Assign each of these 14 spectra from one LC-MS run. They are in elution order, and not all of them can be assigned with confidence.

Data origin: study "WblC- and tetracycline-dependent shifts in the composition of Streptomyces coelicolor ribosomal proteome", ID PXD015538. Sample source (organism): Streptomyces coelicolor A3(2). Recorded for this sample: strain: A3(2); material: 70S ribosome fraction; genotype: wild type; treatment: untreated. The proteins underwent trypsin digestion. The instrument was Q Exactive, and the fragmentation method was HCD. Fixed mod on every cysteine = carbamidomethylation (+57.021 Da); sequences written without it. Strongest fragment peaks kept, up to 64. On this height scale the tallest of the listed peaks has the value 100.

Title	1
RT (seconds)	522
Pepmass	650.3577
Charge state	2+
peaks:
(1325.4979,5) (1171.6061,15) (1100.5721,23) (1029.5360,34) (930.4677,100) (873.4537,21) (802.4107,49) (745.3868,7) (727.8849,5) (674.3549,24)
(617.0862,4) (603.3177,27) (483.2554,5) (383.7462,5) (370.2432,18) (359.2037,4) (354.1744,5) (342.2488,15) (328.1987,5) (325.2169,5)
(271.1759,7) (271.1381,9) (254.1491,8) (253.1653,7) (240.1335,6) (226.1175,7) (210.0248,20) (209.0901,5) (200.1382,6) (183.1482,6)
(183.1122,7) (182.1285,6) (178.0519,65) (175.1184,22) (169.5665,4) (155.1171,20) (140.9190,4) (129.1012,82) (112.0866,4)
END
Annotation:
930.4677  y12
802.4107  y10
1029.5360  y13
603.3177  y7
674.3549  y8
1100.5721  y14
175.1184  y1
873.4537  y11
370.2432  b4
1171.6061  y15
342.2488  a4
271.1381  AGAA internal
254.1491  b3-17
271.1759  b3
253.1653  b3-18
745.3868  y9
183.1122  b2-17
182.1285  b2-18
200.1382  b2
112.0866  immonium R-17
Putative IDs:
* KAAVGAGAAGAAAASR | very strong
Precursor mass error: -3.6 ppm
Neutral mass: 1298.701 Da

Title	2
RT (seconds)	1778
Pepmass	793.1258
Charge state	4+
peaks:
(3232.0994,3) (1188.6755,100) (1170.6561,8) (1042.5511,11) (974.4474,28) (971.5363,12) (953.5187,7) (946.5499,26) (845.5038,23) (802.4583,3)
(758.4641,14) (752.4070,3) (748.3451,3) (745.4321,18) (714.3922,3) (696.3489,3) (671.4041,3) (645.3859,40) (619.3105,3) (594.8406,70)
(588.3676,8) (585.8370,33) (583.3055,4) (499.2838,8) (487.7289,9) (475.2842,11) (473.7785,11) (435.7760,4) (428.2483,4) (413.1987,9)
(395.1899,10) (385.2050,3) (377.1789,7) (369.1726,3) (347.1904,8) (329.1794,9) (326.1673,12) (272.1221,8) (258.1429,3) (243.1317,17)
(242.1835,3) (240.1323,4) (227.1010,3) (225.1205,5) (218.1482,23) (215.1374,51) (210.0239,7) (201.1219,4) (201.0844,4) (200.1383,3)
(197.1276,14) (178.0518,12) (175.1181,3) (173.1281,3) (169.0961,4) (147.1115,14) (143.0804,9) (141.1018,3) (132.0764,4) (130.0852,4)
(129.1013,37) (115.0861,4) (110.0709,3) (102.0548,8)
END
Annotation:
974.4474  y9
487.7289  y9^2+
143.0804  b2
102.0548  immonium E
115.0861  a2
175.1181  y1
619.3105  y6
748.3451  y7
Putative IDs:
* AAAEAAAEAAGAETAKPAEESVGAAPEEQSAASR | weak
Neutral mass: 3168.474 Da

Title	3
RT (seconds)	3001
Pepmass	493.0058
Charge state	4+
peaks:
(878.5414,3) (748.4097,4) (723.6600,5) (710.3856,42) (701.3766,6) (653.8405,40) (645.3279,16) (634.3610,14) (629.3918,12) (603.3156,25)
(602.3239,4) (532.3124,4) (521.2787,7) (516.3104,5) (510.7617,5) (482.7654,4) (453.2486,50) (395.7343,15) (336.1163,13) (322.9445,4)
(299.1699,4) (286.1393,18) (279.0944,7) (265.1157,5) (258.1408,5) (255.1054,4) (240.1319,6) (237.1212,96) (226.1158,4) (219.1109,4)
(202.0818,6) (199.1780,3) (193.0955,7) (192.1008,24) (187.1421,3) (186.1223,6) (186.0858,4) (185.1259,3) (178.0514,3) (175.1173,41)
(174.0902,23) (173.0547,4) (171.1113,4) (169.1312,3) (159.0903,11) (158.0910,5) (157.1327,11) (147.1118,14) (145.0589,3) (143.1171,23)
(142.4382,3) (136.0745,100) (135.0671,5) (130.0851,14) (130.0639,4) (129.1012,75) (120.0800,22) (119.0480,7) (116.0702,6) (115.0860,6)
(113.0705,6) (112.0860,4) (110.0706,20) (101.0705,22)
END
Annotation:
136.0745  immonium Y
237.1212  a2
453.2486  y7^2+
710.3856  y12^2+
175.1173  y1
653.8405  y11^2+
603.3156  y10^2+
143.1171  GI-28 internal
101.0705  immonium Q
120.0800  immonium F
286.1393  DGI internal
395.7343  y6^2+
634.3610  y5
336.1163  YDG internal
157.1327  LA-28 internal
521.2787  y4
279.0944  YD internal
701.3766  y12-18^2+
186.1223  GK internal
158.0910  y1-17
510.7617  y8^2+
265.1157  b2
112.0860  immonium R-17
171.1113  GI internal
173.0547  DG internal
219.1109  AF internal
185.1259  LA internal
145.0589  DG-28 internal
Putative IDs:
* TYDGILTGKDDRLAFQR | very strong
Precursor mass error: -6.3 ppm
Neutral mass: 1967.994 Da

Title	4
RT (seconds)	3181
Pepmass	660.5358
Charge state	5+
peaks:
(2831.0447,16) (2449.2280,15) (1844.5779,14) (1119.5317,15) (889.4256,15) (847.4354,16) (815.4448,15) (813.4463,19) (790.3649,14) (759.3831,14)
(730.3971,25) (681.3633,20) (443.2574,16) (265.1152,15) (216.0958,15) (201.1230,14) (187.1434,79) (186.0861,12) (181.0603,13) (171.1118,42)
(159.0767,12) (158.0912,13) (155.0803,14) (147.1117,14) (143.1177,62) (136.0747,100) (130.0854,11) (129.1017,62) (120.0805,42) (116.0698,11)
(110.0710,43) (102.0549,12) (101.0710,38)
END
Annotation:
136.0747  immonium Y
129.1017  y1-18
110.0710  immonium H
101.0710  immonium Q
730.3971  b15-18^2+
813.4463  b8
443.2574  b4
1119.5317  y9
815.4448  b17-18^2+
889.4256  y7
147.1117  y1
790.3649  y6
186.0861  AGG internal
102.0549  immonium E
130.0854  y1-17
Putative IDs:
* KTNVIAGEAGGITQHIGAYQVATEVNDEERK | weak
Neutral mass: 3297.643 Da

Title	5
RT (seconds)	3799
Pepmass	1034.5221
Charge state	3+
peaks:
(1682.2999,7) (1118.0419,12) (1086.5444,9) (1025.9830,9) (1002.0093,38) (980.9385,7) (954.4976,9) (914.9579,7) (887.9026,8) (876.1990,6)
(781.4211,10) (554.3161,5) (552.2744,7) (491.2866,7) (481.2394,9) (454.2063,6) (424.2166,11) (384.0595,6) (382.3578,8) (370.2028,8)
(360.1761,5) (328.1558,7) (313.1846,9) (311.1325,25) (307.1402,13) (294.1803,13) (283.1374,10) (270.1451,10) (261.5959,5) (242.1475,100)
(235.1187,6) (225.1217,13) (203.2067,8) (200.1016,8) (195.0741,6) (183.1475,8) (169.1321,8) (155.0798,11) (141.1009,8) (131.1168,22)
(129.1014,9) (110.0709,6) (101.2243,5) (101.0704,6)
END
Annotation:
242.1475  b2
294.1803  PPV internal
225.1217  b2-17
307.1402  y2
1118.0419  y21^2+
129.1014  y1-18
313.1846  IQA internal
200.1016  AGA internal
454.2063  y3
101.0704  immonium Q
110.0709  immonium H
Putative IDs:
* LQIQAGAANPAPPVGPALGQHGVNIM(ox)EFCK | weak
Neutral mass: 3100.544 Da

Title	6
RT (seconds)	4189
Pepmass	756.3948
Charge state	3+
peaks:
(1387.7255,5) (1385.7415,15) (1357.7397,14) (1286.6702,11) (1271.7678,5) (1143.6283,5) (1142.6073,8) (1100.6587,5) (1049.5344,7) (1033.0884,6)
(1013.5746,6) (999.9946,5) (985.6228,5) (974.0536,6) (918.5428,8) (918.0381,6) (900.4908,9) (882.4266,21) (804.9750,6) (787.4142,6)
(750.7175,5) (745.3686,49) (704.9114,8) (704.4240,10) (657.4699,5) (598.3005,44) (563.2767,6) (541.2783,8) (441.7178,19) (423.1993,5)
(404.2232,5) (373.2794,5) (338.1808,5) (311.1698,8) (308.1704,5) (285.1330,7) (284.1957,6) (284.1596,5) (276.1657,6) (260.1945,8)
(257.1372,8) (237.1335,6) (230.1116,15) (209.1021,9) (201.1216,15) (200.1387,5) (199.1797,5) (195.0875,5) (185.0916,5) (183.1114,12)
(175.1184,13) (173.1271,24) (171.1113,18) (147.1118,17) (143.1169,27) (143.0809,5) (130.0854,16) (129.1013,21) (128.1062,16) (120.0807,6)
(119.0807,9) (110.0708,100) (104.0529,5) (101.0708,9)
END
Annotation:
110.0708  immonium H
745.3686  y6
598.3005  y5
143.1169  a2
173.1271  VT-28 internal
882.4266  y7
441.7178  y7^2+
171.1113  b2
201.1216  VT internal
230.1116  QT internal
1385.7415  b13
1357.7397  a13
175.1184  y1
183.1114  VT-18 internal
1286.6702  b12
900.4908  b8
101.0708  immonium Q
1142.6073  b10
541.2783  y4
257.1372  HF-28 internal
285.1330  HF internal
276.1657  y2
563.2767  y10^2+
1013.5746  b9
120.0807  immonium F
237.1335  VH internal
787.4142  b7
404.2232  y3
750.7175  prec-17^3+
104.0529  immonium M
195.0875  GH internal
Putative IDs:
* AVVTMRELLESGVHFGHQTR | very strong
Precursor mass error: -0.7 ppm
Neutral mass: 2266.163 Da

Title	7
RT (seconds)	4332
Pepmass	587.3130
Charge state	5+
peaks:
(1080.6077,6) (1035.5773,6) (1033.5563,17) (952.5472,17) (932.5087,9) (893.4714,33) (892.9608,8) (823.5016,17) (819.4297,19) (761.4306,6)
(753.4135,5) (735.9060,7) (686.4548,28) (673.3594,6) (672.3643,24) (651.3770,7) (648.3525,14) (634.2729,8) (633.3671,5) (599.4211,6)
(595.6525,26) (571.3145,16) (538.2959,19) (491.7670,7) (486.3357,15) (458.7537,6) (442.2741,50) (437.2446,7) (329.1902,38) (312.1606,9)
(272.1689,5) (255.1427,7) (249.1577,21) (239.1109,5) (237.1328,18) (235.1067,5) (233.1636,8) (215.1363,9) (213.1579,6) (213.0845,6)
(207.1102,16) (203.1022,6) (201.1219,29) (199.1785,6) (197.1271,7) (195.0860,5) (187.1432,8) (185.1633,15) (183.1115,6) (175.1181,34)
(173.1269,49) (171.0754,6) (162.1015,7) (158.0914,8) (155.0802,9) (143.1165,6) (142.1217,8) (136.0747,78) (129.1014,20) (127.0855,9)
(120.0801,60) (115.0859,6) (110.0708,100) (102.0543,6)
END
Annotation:
110.0708  immonium H
136.0747  immonium Y
175.1181  y1
686.4548  y6
595.6525  y16^3+
823.5016  y7
952.5472  y8
486.3357  y4
215.1363  b2
187.1432  a2
892.9608  y16^2+
158.0914  y1-17
197.1271  b2-18
437.2446  HSIV internal
1080.6077  y9
102.0543  immonium E
599.4211  y5
Putative IDs:
* LTSGIEVTAYIPGEGHNLQEHSIVLVR | strong
Precursor mass error: -5.7 ppm
Neutral mass: 2931.529 Da

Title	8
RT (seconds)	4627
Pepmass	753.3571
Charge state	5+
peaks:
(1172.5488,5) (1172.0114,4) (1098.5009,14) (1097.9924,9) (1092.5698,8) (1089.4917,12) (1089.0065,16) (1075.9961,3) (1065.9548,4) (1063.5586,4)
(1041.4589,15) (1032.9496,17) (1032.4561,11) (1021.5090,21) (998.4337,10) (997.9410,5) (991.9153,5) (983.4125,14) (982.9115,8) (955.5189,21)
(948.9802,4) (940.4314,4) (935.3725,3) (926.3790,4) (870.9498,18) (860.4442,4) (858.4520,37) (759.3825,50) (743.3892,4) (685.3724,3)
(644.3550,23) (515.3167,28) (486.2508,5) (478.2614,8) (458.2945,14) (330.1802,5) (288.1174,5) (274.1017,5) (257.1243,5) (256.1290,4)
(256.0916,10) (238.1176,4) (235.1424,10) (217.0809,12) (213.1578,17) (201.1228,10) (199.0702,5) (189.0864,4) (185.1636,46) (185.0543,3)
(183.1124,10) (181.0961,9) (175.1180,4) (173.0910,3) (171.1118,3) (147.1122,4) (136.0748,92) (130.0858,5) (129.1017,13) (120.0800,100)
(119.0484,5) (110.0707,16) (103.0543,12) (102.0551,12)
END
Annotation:
120.0800  immonium F
136.0748  immonium Y
759.3825  y7
185.1636  a2
858.4520  y8
515.3167  y5
644.3550  y6
1021.5090  y9
1032.9496  b20-17^2+
213.1578  b2
110.0707  immonium H
1089.0065  b21-18^2+
1041.4589  b20^2+
1098.5009  b21^2+ isotope
458.2945  y4
129.1017  y1-18
217.0809  TD internal
1089.4917  b21-17^2+
102.0551  immonium E
1032.4561  b20-18^2+
256.0916  DSA-18 internal
201.1228  SL internal
183.1124  SL-18 internal
1097.9924  b21^2+
1092.5698  y10
130.0858  y1-17
199.0702  TD-18 internal
997.9410  b19^2+
257.1243  ANA internal
288.1174  TDA internal
486.2508  b5
274.1017  DSA internal
256.1290  GPT internal
238.1176  GPT-18 internal
940.4314  b18^2+
189.0864  TD-28 internal
1063.5586  b11
147.1122  y1
Putative IDs:
* VLDSAIANAAHNYDHTDADSLFISEAYVDEGPTLK | strong
Precursor mass error: -5.5 ppm
Neutral mass: 3761.749 Da

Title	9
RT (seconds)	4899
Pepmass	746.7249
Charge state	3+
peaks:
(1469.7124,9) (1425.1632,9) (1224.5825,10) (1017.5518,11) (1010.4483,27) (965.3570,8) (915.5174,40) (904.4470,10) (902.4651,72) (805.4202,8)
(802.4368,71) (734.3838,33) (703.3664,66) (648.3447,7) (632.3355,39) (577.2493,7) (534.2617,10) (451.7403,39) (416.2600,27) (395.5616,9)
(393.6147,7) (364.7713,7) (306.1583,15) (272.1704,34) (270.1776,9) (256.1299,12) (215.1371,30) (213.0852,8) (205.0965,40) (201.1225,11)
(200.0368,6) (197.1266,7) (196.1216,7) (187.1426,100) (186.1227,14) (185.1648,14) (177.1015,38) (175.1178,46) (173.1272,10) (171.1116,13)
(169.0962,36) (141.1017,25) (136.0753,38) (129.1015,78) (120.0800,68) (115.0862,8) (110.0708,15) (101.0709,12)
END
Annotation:
187.1426  a2
802.4368  y8
120.0800  immonium F
703.3664  y7
175.1178  y1
915.5174  y9
632.3355  y6
136.0753  immonium Y
215.1371  b2
416.2600  y4
171.1116  VA internal
1224.5825  b11
197.1266  b2-18
Putative IDs:
* TLADFKDGYVNVLVATDVAAR | strong
Precursor mass error: -7.3 ppm
Neutral mass: 2237.153 Da

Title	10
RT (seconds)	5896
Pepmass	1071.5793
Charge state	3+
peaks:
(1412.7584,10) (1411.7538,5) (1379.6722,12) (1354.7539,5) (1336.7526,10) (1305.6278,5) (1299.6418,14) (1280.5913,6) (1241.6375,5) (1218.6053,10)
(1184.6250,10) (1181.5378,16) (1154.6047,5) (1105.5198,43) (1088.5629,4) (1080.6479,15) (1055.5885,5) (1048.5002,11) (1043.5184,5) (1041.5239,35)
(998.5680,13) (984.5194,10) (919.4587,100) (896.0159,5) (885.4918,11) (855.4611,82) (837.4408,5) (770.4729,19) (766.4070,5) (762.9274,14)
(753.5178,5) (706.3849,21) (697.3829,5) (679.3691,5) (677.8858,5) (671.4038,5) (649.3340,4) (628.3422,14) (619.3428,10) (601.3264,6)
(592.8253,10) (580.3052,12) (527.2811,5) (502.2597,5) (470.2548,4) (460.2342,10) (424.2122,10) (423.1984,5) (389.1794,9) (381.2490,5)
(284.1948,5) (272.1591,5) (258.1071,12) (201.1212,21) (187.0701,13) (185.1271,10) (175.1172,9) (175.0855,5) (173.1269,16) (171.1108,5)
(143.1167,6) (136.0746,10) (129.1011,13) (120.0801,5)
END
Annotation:
919.4587  y8
855.4611  y8-64
1105.5198  y10
1041.5239  y10-64
706.3849  b15^2+
201.1212  b2
770.4729  b8
173.1269  a2
762.9274  b16^2+
628.3422  b13^2+
998.5680  b10
187.0701  GE internal
258.1071  GEA internal
885.4918  b9
1048.5002  y9
185.1271  LA internal
619.3428  b13-18^2+
1218.6053  y11
1184.6250  b12
460.2342  y8^2+
592.8253  b12^2+
1336.7526  b14-18
175.1172  y1
143.1167  IG-28 internal
1154.6047  y11-64
423.1984  y3
1305.6278  y12
284.1948  GII internal
1241.6375  y12-64
1055.5885  b11
697.3829  b15-18^2+
272.1591  b3
171.1108  IG internal
677.8858  b14^2+
1354.7539  b14
1411.7538  b15
671.4038  b7
Putative IDs:
* SLATGKLVDIGEAVGIIAAQSIGEPGTQLTM(ox)R | strong
Precursor mass error: +1.2 ppm
Neutral mass: 3211.716 Da

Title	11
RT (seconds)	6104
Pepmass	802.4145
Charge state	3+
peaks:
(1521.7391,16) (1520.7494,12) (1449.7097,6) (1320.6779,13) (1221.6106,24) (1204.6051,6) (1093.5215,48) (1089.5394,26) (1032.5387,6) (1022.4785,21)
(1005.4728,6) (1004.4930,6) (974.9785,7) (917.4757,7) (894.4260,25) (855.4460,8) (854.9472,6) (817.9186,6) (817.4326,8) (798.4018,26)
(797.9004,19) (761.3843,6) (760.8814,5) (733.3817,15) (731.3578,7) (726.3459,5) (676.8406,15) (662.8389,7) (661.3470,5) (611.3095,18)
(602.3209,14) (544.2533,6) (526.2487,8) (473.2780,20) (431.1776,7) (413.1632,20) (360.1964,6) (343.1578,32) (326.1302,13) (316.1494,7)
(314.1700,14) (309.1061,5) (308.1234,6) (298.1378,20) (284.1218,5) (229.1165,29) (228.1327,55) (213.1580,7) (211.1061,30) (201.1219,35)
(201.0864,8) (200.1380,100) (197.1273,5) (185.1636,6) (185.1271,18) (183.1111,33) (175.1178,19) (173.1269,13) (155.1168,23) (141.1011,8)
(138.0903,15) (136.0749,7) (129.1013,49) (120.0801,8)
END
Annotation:
200.1380  a2
228.1327  b2
1093.5215  y9
201.1219  SI internal
183.1111  SI-18 internal
343.1578  b3
211.1061  b2-17
229.1165  LD internal
894.4260  y7
1221.6106  y10
1022.4785  y8
473.2780  y4
298.1378  LDS-18 internal
175.1178  y1
185.1271  IA internal
611.3095  y10^2+
602.3209  y5
314.1700  IAE internal
1320.6779  y11
173.1269  SI-28 internal
326.1302  b3-17
1520.7494  y13
201.0864  AE internal
817.4326  y14^2+
731.3578  y6
917.4757  y16^2+
974.9785  y17^2+
136.0749  immonium Y
316.1494  LDS internal
761.3843  y13^2+ isotope
1449.7097  y12
360.1964  y3
760.8814  y13^2+
Putative IDs:
* NLDLDSIIAEVKAQYEEIANR isolated at M+1 | strong
Neutral mass: 2404.222 Da (M+1 peak)

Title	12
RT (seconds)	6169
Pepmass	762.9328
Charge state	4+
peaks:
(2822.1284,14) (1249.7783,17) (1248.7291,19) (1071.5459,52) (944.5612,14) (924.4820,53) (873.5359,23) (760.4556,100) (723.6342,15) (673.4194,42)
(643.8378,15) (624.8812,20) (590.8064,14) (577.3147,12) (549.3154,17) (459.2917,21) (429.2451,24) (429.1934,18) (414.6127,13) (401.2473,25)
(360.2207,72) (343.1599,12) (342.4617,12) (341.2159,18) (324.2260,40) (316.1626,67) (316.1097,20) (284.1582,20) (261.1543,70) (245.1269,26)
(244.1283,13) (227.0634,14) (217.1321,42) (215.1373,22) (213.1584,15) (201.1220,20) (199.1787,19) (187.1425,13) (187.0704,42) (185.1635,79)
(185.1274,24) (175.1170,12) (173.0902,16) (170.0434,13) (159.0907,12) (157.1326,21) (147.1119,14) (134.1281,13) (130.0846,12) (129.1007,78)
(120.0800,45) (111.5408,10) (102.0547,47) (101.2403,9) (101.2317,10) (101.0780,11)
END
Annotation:
760.4556  y7
185.1635  a2
129.1007  y1-18
360.2207  y3
261.1543  y2
102.0547  immonium E
673.4194  y6
324.2260  PLL internal
873.5359  y8
459.2917  y4
316.1097  AED internal
624.8812  b12^2+
429.1934  IAED internal
341.2159  b3
213.1584  b2
147.1119  y1
244.1283  y2-17
130.0846  y1-17
Putative IDs:
* VIQANASKPLLIIAEDLEGEALSTLVVNK | strong
Precursor mass error: -3.2 ppm
Neutral mass: 3047.702 Da

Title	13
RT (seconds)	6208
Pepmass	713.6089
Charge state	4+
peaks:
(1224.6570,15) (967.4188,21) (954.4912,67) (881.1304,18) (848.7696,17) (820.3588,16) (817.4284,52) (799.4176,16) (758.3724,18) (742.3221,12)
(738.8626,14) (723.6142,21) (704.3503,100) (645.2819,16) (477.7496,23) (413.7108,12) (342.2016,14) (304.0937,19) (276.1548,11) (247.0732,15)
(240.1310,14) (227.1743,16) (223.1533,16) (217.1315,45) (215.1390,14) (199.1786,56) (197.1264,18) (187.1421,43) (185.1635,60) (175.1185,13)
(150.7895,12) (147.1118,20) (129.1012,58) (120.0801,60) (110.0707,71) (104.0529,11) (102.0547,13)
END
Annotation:
954.4912  b9-18
120.0801  immonium F
129.1012  y1-18
199.1786  a2
967.4188  y8
147.1118  y1
304.0937  DMG internal
758.3724  b7
820.3588  y7
645.2819  b6
227.1743  b2
342.2016  b3
102.0547  immonium E
104.0529  immonium M
276.1548  y2
Putative IDs:
* ILDMGDLLTLIEQAEKTFSQEEAEK | strong
Precursor mass error: -5.0 ppm
Neutral mass: 2850.406 Da

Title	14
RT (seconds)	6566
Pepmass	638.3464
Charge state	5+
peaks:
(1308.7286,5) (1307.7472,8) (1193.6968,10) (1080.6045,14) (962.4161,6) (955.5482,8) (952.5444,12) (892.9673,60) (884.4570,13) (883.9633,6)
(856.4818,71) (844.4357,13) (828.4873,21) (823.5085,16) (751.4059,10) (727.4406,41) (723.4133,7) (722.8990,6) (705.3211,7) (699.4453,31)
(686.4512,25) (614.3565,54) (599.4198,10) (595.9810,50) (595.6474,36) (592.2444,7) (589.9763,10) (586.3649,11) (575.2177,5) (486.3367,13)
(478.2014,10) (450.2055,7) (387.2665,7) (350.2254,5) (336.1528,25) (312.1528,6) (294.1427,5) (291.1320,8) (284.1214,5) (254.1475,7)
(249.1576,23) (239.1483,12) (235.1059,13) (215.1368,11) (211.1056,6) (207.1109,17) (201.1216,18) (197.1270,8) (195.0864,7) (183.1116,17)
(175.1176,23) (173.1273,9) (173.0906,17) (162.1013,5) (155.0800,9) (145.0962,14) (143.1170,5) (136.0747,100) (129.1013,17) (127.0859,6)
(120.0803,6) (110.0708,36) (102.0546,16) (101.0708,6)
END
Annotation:
136.0747  immonium Y
856.4818  b8
892.9673  y16^2+
614.3565  b6
595.9810  y16^3+ isotope
727.4406  b7
110.0708  immonium H
595.6474  y16^3+
699.4453  a7
686.4512  y6
336.1528  TAY internal
175.1176  y1
828.4873  a8
201.1216  VT internal
207.1109  AY-28 internal
173.0906  TA internal
183.1116  VT-18 internal
823.5085  y7
102.0546  immonium E
1080.6045  y9
145.0962  TA-28 internal
486.3367  y4
884.4570  y16-17^2+
235.1059  AY internal
844.4357  y15^2+
239.1483  b2-17
952.5444  y8
586.3649  a6
215.1368  LT internal
751.4059  y13^2+
478.2014  PGEGH internal
599.4198  y5
1193.6968  y10
173.1273  VT-28 internal
155.0800  PG internal
955.5482  b9
197.1270  LT-18 internal
387.2665  y3
195.0864  GH internal
592.2444  PGEGHN internal
883.9633  y16-18^2+
101.0708  immonium Q
127.0859  PG-28 internal
722.8990  y12^2+
120.0803  b2-17^2+
284.1214  PGE internal
Putative IDs:
* VRLTSGIEVTAYIPGEGHNLQEHSIVLVR | very strong
Precursor mass error: -6.1 ppm
Neutral mass: 3186.696 Da